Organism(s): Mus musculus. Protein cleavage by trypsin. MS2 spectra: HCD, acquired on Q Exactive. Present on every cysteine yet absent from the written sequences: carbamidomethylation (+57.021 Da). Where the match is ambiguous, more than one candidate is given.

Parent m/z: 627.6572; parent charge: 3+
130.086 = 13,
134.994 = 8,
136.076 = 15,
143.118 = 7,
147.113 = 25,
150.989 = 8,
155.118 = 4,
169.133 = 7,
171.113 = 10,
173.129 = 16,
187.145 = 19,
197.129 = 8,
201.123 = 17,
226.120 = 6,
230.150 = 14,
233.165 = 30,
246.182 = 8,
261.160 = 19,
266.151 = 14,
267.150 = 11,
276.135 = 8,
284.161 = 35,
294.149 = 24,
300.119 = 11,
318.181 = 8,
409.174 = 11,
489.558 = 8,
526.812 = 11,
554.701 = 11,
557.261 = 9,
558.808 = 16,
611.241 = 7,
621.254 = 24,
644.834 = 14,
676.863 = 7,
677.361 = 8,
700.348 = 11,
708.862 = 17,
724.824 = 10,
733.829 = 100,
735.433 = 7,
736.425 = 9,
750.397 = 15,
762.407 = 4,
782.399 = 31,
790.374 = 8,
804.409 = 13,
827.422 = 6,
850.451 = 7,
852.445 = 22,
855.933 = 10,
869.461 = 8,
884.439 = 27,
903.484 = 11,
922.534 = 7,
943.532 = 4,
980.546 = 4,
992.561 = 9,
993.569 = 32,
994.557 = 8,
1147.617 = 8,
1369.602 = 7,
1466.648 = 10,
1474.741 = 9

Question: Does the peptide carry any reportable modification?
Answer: Yes, the peptide bears oxidation on M15.

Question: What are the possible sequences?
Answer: IGFFQGDIRLLPDDM[Oxidation]K, almost certain, 99%

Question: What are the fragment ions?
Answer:
| m/z | ion |
|---|---|
| 130.086 | y1-NH3 |
| 143.118 | a2 |
| 147.113 | y1 |
| 171.113 | b2 |
| 230.150 | y2-CH4SO |
| 294.149 | y2 |
| 318.181 | b3 |
| 409.174 | y3 |
| 526.812 | y9-CH4SO²⁺ |
| 557.261 | y5-CH4SO |
| 558.808 | y9²⁺ |
| 621.254 | y5 |
| 644.834 | y11²⁺ |
| 676.863 | y12-CH4SO²⁺ |
| 677.361 | y12-CH4SO²⁺+i |
| 700.348 | y12-NH3²⁺ |
| 708.862 | y12²⁺ |
| 750.397 | y13-CH4SO²⁺ |
| 782.399 | y13²⁺ |
| 852.445 | y15-CH4SO²⁺ |
| 855.933 | y14²⁺ |
| 884.439 | y15²⁺ |
| 1147.617 | b10 |

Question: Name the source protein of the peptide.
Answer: Long-chain-fatty-acid--CoA ligase 5 (Acsl5, Q8JZR0), residues 326 to 341.

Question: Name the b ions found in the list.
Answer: b2, b3 and b10.

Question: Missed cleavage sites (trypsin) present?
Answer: The sequence shows 1: after R9.

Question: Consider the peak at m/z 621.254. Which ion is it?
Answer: The peak at m/z 621.254 is the ion y5, which here means the last 5 residues (PDDMK), charge 1+.